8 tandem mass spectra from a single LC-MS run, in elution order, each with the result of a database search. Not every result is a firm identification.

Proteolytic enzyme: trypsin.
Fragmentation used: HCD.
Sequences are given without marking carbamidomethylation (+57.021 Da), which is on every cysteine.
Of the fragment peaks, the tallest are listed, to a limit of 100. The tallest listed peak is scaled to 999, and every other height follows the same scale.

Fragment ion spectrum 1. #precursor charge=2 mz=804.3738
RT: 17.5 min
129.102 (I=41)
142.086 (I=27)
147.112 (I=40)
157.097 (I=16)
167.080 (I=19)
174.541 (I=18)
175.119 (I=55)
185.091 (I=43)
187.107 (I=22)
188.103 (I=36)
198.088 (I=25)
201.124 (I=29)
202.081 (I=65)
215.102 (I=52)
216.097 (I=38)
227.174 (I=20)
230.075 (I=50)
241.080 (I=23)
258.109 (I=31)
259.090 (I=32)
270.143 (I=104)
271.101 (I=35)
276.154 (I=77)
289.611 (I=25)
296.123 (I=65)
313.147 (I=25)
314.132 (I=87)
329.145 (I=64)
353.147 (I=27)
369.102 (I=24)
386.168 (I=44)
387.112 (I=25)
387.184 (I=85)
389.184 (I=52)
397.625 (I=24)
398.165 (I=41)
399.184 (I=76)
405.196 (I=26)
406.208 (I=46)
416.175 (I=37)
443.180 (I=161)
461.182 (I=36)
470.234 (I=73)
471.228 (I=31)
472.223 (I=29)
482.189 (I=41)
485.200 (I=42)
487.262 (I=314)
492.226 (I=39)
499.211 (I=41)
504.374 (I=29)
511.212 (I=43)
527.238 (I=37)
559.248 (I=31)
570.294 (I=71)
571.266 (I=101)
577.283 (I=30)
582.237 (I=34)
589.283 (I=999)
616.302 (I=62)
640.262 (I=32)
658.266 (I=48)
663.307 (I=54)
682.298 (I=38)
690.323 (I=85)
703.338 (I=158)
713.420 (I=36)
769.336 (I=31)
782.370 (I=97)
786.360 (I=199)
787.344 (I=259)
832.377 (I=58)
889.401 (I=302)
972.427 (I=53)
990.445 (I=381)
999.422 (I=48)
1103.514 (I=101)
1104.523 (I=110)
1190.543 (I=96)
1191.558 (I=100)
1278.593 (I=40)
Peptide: no reliable match
Part of the spectrum fits: VDNSSLTGESEPQSR (2+, m/z 803.37): y1 175.119, b2 215.102, b3 329.145, b4 416.175, y4 487.262, y5 616.302, y6 703.338, y7 832.377, y8 889.401, y9 990.445

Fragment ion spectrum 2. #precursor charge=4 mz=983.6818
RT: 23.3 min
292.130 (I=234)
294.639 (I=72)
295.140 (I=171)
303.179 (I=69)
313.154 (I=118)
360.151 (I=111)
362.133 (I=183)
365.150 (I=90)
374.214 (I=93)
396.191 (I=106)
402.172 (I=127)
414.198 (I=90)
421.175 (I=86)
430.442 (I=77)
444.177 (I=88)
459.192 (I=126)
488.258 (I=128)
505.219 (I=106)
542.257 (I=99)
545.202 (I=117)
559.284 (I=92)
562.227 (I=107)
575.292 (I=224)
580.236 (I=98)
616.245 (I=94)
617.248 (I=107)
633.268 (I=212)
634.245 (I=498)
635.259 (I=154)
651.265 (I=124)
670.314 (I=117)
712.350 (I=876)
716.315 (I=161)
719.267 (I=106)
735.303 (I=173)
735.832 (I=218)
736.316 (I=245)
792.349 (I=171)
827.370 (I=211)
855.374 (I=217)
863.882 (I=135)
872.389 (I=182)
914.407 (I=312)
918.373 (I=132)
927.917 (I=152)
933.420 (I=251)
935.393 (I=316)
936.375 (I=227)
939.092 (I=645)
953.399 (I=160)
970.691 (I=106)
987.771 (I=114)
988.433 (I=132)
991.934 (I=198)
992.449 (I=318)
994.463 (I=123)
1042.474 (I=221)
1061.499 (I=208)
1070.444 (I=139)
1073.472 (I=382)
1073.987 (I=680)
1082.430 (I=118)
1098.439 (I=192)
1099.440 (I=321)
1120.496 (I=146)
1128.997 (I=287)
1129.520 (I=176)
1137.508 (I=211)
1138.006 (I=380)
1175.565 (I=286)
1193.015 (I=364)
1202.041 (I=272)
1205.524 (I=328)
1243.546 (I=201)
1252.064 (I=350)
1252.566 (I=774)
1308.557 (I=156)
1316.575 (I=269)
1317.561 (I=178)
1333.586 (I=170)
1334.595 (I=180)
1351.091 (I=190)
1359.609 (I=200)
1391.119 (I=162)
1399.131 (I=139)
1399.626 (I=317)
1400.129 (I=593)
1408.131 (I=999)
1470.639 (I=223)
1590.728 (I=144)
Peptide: no reliable match

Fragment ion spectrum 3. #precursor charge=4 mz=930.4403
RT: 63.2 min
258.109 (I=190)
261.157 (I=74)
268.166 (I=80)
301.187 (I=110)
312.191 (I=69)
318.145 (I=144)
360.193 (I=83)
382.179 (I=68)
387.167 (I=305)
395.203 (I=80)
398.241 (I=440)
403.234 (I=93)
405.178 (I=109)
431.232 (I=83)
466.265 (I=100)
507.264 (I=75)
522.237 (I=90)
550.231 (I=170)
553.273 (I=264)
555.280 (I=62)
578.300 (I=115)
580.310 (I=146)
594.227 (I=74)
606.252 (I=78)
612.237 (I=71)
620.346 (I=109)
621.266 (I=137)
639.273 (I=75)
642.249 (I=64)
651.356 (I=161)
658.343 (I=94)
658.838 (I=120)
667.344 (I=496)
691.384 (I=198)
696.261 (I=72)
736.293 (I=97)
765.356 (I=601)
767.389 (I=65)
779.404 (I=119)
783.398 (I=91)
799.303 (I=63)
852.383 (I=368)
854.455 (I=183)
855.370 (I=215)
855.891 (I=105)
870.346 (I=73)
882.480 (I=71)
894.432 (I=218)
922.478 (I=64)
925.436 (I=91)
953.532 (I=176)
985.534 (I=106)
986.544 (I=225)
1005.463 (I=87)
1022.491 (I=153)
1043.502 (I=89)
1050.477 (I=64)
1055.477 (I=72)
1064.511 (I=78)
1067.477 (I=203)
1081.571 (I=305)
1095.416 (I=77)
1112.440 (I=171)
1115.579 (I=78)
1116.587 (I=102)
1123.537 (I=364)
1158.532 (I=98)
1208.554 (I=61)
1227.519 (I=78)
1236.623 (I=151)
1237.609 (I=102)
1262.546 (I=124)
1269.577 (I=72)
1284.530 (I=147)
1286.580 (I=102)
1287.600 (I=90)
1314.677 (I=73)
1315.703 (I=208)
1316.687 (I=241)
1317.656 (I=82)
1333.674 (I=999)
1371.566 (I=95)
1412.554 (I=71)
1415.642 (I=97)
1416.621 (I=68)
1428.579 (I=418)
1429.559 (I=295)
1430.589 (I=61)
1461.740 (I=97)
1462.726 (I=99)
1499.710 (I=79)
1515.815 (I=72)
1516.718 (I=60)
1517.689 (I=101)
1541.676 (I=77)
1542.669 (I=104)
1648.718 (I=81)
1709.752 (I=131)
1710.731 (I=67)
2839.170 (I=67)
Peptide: not identified

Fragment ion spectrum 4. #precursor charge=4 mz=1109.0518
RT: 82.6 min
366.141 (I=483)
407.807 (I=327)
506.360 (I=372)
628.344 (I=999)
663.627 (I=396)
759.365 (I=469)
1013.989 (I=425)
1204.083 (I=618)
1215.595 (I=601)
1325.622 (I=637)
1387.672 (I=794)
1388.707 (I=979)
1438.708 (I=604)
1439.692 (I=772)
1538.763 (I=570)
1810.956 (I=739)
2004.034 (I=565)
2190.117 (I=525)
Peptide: no peptide assigned

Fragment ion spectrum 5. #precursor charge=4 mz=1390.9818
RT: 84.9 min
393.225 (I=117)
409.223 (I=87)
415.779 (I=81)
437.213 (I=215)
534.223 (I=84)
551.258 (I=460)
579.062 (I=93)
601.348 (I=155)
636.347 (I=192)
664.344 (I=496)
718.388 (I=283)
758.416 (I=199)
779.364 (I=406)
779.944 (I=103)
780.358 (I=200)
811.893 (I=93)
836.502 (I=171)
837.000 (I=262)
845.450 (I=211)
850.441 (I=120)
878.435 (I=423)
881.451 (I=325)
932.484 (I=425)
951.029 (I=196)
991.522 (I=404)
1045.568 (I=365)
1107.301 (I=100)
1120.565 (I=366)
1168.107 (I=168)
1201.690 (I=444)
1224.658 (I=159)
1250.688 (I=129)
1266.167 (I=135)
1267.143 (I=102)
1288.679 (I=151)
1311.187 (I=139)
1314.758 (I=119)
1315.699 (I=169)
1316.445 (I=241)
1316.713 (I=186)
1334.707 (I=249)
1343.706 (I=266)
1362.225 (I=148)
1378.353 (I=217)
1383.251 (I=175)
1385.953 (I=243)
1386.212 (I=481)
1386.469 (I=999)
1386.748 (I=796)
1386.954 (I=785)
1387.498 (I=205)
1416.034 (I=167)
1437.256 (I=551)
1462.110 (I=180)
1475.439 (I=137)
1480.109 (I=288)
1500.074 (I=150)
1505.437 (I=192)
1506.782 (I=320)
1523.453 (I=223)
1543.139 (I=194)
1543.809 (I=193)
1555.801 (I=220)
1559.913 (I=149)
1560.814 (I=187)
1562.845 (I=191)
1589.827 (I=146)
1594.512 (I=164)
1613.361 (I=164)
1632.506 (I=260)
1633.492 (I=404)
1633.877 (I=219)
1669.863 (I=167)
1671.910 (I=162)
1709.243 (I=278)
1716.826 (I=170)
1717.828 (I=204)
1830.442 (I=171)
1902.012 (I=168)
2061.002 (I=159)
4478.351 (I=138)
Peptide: no reliable match

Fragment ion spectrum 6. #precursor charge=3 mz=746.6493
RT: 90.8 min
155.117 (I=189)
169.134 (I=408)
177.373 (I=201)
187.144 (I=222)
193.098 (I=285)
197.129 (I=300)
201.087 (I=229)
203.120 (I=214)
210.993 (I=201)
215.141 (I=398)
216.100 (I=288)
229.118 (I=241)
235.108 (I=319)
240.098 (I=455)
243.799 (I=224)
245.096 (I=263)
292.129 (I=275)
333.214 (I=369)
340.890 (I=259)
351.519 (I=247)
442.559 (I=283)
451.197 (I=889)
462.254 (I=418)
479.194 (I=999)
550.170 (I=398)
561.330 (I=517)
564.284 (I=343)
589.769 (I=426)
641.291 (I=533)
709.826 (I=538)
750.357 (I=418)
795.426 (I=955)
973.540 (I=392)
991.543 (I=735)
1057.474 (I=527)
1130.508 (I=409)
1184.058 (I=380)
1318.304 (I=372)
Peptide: no peptide assigned

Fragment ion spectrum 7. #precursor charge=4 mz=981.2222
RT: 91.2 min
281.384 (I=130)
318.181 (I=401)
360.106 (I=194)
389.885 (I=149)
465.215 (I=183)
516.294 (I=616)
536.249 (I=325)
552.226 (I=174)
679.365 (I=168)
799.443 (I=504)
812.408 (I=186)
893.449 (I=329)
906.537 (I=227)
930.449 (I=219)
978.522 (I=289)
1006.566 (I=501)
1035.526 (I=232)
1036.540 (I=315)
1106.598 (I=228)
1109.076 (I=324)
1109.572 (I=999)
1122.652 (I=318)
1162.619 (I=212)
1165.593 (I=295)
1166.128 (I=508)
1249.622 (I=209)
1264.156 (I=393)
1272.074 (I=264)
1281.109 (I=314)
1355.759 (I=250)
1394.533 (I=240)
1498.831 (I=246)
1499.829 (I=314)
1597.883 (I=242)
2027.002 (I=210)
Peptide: no reliable match

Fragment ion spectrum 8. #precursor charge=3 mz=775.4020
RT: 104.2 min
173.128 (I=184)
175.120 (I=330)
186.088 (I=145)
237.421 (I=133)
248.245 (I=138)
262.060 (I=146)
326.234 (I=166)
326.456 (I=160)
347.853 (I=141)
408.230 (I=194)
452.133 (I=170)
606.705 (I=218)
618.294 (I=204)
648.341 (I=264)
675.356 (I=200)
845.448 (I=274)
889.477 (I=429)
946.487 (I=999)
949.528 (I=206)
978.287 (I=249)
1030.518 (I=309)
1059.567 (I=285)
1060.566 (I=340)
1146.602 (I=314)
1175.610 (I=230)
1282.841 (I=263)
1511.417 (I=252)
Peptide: no confident match